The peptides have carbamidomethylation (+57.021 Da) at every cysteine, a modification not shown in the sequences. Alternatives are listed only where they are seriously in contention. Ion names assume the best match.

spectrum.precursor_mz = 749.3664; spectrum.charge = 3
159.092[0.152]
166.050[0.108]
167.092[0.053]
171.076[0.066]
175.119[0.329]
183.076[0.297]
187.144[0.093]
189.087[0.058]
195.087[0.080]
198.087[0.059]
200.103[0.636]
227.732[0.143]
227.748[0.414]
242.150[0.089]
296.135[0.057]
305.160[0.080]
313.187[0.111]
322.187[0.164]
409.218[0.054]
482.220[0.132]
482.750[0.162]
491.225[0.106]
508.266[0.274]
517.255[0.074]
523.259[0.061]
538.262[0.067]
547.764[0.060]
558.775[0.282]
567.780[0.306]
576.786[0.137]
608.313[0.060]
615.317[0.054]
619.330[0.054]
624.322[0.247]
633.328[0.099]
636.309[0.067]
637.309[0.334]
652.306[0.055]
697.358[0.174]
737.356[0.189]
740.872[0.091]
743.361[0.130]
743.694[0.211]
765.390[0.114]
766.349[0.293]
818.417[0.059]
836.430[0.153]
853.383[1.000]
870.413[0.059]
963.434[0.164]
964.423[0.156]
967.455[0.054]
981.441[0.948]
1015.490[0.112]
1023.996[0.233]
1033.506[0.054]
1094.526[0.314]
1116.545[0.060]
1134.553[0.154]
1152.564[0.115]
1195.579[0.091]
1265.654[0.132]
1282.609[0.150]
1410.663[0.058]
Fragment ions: 853.383 (y6); 981.441 (y7); 200.103 (b2); 637.309 (y4); 175.119 (y1); 1094.526 (y8); 567.780 (b11-H2O++); 183.076 (b2-NH3); 766.349 (y5); 508.266 (y3); 624.322 (b12-H2O++); 1023.996 (y17++); 743.694 (precursor-NH3+++); 737.356 (b7); 697.358 (b13++); 963.434 (y7-H2O); 322.187 (y2); 482.750 (b9++); 964.423 (y7-NH3); 1134.553 (b11-H2O); 836.430 (b8); 159.092 (imm W); 1282.609 (y10); 576.786 (b11++); 482.220 (b5-NH3); 1265.654 (b12); 743.361 (precursor-H2O+++); 1152.564 (b11); 1015.490 (y17-NH3++); 313.187 (b3); 491.225 (y7++); 633.328 (b12++); 740.872 (b14++); 1195.579 (y9); 242.150 (int QL); 195.087 (int GH); 305.160 (y2-NH3); 517.255 (b10-H2O++); 636.309 (b6); 171.076 (int ST-H2O); 608.313 (a6); 547.764 (y8++); 818.417 (b8-H2O); 1410.663 (y11); 189.087 (int ST); 296.135 (int GHT); 967.455 (y16++); 1033.506 (b10-H2O); 167.092 (int GH-CO)
Matches:
* AQLEGHTVQSTLQSEEWFR | secure, 99%
Bonds covered: 15 of 18

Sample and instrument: The proteins underwent trypsin digestion. Fragmentation technique: HCD.